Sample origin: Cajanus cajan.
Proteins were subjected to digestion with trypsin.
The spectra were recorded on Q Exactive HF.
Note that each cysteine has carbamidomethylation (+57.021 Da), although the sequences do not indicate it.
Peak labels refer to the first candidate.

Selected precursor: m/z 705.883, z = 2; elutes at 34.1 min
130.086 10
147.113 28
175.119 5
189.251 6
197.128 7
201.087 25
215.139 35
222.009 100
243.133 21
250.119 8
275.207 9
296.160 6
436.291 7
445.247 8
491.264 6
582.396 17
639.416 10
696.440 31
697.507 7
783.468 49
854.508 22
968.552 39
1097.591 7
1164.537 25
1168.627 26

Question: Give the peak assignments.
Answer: y8 = 783.468; y10 = 968.552; a2 = 215.139; y7 = 696.440; y1 = 147.113; y12 = 1168.627; internal AE = 201.087; y9 = 854.508; b2 = 243.133; y5 = 582.396; y1-NH3 = 130.086; y6 = 639.416; y2 = 275.207; internal PPIK = 436.291; y11 = 1097.591; b3-H2O = 296.160

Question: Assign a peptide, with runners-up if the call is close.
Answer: ELAENASGGPPIKK
Certainty: 99%